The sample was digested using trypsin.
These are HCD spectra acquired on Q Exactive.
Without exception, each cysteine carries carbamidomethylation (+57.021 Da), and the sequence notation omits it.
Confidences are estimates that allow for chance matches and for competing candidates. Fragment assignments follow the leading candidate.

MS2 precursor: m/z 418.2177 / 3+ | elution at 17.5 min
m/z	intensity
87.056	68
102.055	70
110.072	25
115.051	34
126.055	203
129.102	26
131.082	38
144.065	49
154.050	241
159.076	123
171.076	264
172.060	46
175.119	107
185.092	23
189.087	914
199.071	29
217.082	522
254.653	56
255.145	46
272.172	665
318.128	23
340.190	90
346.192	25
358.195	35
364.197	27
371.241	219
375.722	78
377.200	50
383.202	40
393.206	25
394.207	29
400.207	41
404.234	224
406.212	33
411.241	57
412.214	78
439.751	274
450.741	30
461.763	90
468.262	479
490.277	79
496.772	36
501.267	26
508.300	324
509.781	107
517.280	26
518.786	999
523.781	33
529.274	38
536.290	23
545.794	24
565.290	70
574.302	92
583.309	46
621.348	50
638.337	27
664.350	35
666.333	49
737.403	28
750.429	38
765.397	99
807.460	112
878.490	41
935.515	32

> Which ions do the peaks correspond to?
175.119	y1
272.172	y2
371.241	y3
508.300	y4
254.653	y4++
750.429	y5
375.722	y5++
807.460	y6
404.234	y6++
878.490	y7
439.751	y7++
935.515	y8
468.262	y8++
518.786	y9++
346.192	y9+++
583.309	y10++
217.082	b2
318.128	b3
255.145	y2-NH3
509.781	y9-H2O++
574.302	y10-H2O++
199.071	b2-H2O
189.087	a2
412.214	prec-H2O+++
131.082	internal TG-CO
159.076	internal TG
102.055	imm E
110.072	imm H

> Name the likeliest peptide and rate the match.
SETGAGK(+114.04)HVPR [high, 99%]